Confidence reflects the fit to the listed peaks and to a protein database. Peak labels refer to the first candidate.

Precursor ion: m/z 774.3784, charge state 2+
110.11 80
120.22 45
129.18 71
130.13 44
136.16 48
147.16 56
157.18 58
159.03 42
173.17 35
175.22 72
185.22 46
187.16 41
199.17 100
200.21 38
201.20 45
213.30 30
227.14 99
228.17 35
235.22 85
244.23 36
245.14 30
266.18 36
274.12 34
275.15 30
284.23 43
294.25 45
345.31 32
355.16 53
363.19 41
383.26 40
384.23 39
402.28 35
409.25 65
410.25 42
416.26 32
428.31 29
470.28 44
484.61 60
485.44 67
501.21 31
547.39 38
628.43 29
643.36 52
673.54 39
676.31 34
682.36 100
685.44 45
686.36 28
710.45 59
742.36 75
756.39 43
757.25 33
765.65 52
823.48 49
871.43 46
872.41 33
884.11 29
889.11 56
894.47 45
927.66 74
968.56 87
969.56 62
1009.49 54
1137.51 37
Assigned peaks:
120.22 → immonium F
157.18 → a2 or y1-H2O
175.22 → y1
185.22 → b2
345.31 → y3
547.39 → y5
676.31 → y6
682.36 → y12++
765.65 → prec-H2O++
823.48 → y7
894.47 → y8
1009.49 → y9
1137.51 → y10
Ranking:
* AIPEQDAFEAMVAR: secure, 99%
Theoretical neutral mass: 1546.7450 Da; Precursor error: -1.8 ppm; Explained intensity: 21%; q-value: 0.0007; Measured neutral mass: 1546.742 Da; Order taken from the database: A1-I2, P3-E4, A10-M11, V12-A13

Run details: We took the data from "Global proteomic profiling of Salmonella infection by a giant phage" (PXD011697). Sample from Salmonella phage SPN3US. Recorded for this sample: material: cells; medium: M9CA medium with glucose. Digested with trypsin. Source instrument: Orbitrap Fusion Lumos. The fragment scans are low resolution (about ±0.5 m/z).